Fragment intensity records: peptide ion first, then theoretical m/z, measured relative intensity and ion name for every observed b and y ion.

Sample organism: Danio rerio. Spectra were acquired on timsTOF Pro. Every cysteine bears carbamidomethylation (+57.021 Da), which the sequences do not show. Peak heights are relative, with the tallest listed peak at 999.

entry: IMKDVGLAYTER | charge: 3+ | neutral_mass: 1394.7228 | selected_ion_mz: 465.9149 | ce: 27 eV
245.132   141 [b2]
304.162   213 [y2]
320.158   89 [y5++]
322.675   164 [b6++]
373.227   37 [b3]
379.217   210 [b7++]
405.209   328 [y3]
405.211   371 [y7++]
488.254   179 [b4]
496.268   66 [b9++]
568.273   622 [y4]
576.306   167 [y10++]
587.322   95 [b5]
639.310   999 [y5]
641.827   158 [y11++]
644.344   248 [b6]
752.394   121 [y6]
757.428   170 [b7]
809.415   308 [y7]
828.465   141 [b8]
908.484   187 [y8]
991.528   29 [b9]
1023.511   176 [y9]
1151.605   32 [y10]
END

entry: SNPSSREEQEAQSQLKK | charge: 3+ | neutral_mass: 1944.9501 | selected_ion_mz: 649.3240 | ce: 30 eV
275.208   246 [y2]
299.135   274 [b3]
386.167   301 [b4]
401.743   253 [y7++]
444.196   157 [b8++]
466.264   410 [y8++]
508.226   322 [b9++]
516.350   68 [y4]
530.293   274 [y9++]
594.815   370 [y10++]
603.382   363 [y5]
672.295   274 [b12++]
731.441   144 [y6]
780.902   301 [y13++]
802.478   212 [y7]
824.418   609 [y14++]
872.945   999 [y15++]
887.385   192 [b8]
1059.579   68 [y9]
1144.487   322 [b10]
END

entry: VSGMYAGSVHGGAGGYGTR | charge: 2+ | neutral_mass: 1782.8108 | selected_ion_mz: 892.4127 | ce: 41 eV
244.129   234 [b3]
333.188   592 [y3]
375.170   530 [b4]
496.251   136 [y4]
538.233   382 [b5]
553.273   247 [y5]
609.270   136 [b6]
610.294   370 [y6]
666.292   234 [b7]
681.331   136 [y7]
738.353   506 [y8]
795.374   296 [y9]
852.392   136 [b9]
932.433   567 [y10]
989.451   999 [b10]
1031.502   493 [y11]
1046.472   111 [b11]
1118.534   395 [y12]
1175.555   111 [y13]
1246.592   666 [y14]
END

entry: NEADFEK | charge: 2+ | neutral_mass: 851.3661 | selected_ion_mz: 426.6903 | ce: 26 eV
276.155   899 [y2]
315.130   779 [b3]
423.224   559 [y3]
430.157   440 [b4]
538.251   919 [y4]
609.288   679 [y5]
738.330   999 [y6]
END

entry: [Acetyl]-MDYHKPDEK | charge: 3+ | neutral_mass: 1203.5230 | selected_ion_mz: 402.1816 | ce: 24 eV
276.155   255 [y2]
308.669   612 [y5++]
359.155   316 [b5++]
377.198   866 [y6++]
391.182   816 [y3]
458.730   775 [y7++]
465.195   459 [b7++]
488.235   999 [y4]
516.243   724 [y8++]
529.716   571 [b8++]
616.330   866 [y5]
717.302   92 [b5]
753.389   122 [y6]
END

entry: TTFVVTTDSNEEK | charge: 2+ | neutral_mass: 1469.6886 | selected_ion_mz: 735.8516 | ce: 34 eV
350.171   615 [b3]
405.198   196 [y3]
449.239   887 [b4]
519.241   280 [y4]
548.308   182 [b5]
606.273   342 [y5]
649.356   70 [b6]
721.300   342 [y6]
750.403   84 [b7]
822.348   314 [y7]
923.395   999 [y8]
1022.464   377 [y9]
1121.532   154 [y10]
1268.600   63 [y11]
END

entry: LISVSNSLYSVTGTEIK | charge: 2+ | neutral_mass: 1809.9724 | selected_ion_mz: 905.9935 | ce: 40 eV
227.175   551 [b2]
260.197   103 [y2]
314.207   964 [b3]
389.239   678 [y3]
413.276   494 [b4]
490.287   792 [y4]
500.308   425 [b5]
547.309   678 [y5]
614.351   379 [b6]
648.356   999 [y6]
701.383   321 [b7]
747.425   482 [y7]
814.467   597 [b8]
834.457   574 [y8]
977.530   103 [b9]
997.520   390 [y9]
1064.562   241 [b10]
1110.604   276 [y10]
1197.636   505 [y11]
1264.678   678 [b12]
1311.679   356 [y12]
1321.700   230 [b13]
1398.711   115 [y13]
END

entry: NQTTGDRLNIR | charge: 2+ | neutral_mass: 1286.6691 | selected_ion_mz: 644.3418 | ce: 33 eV
243.109   725 [b2]
288.203   999 [y2]
344.156   951 [b3]
402.246   660 [y3]
445.204   161 [b4]
515.330   919 [y4]
617.253   822 [b6]
671.431   419 [y5]
773.354   177 [b7]
843.480   161 [y7]
886.438   790 [b8]
944.527   242 [y8]
1000.481   580 [b9]
1045.575   403 [y9]
1113.565   483 [b10]
END

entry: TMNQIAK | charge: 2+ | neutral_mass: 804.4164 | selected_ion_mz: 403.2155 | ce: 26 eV
233.095   295 [b2]
331.234   275 [y3]
347.138   94 [b3]
459.293   134 [y4]
475.197   422 [b4]
573.336   999 [y5]
704.376   60 [y6]
END

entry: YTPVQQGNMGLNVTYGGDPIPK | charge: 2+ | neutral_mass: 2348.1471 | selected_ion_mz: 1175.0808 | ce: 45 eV
244.166   711 [y2]
265.118   700 [b2]
357.250   216 [y3]
454.302   896 [y4]
461.239   247 [b4]
569.329   113 [y5]
589.298   690 [b5]
626.351   113 [y6]
683.372   453 [y7]
717.357   999 [b6]
774.378   340 [b7]
846.436   381 [y8]
888.421   93 [b8]
947.483   247 [y9]
1019.461   134 [b9]
1046.552   93 [y10]
1160.595   93 [y11]
1273.679   227 [y12]
1303.610   103 [b12]
1330.700   360 [y13]
1402.678   185 [b13]
END

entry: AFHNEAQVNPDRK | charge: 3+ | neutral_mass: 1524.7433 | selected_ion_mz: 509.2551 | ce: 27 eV
258.150   111 [y4++]
300.132   134 [b5++]
303.214   121 [y2]
315.172   122 [y5++]
335.651   58 [b6++]
356.172   148 [b3]
399.680   121 [b7++]
418.241   202 [y3]
464.254   137 [y8++]
470.215   109 [b4]
515.294   999 [y4]
528.775   72 [y9++]
585.797   95 [y10++]
599.257   243 [b5]
629.337   207 [y5]
654.326   184 [y11++]
670.294   191 [b6]
690.326   30 [b12++]
727.860   33 [y12++]
728.405   174 [y6]
798.353   196 [b7]
856.464   107 [y7]
897.421   30 [b8]
927.501   53 [y8]
1056.543   50 [y9]
1170.586   29 [y10]
END

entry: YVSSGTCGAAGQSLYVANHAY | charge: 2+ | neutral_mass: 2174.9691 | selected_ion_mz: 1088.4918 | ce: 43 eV
263.139   132 [b2]
390.177   417 [y3]
437.203   263 [b4]
494.225   340 [b5]
504.220   483 [y4]
575.257   999 [y5]
595.272   143 [b6]
674.326   384 [y6]
755.303   329 [b7]
837.389   99 [y7]
883.361   483 [b9]
950.473   99 [y8]
954.399   582 [b10]
1011.420   110 [b11]
1037.505   450 [y9]
1139.479   110 [b12]
1165.564   209 [y10]
1222.585   285 [y11]
1293.622   132 [y12]
1364.659   209 [y13]
1421.681   428 [y14]
1502.658   307 [b15]
END

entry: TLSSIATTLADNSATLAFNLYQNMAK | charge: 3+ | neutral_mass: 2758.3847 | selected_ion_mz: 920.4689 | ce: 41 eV
215.139   207 [b2]
302.171   293 [b3]
349.190   215 [y3]
389.203   370 [b4]
463.233   448 [y4]
491.245   112 [y8++]
573.324   86 [b6]
591.292   999 [y5]
674.372   267 [b7]
707.363   86 [y12++]
754.355   362 [y6]
775.420   190 [b8]
786.398   103 [y14++]
843.419   301 [y15++]
867.439   534 [y7]
888.504   362 [b9]
936.451   86 [y17++]
959.541   77 [b10]
981.482   77 [y8]
1043.517   77 [y19++]
1128.551   198 [y9]
1129.560   319 [y21++]
1188.611   95 [b12]
1199.588   103 [y10]
1229.618   388 [y23++]
1312.672   164 [y11]
1413.719   258 [y12]
END

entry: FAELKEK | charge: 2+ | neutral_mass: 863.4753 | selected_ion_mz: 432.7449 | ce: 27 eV
219.113   55 [b2]
276.155   370 [y2]
348.155   84 [b3]
404.250   341 [y3]
461.239   107 [b4]
517.334   999 [y4]
589.334   87 [b5]
646.377   708 [y5]
717.414   488 [y6]
718.377   66 [b6]
END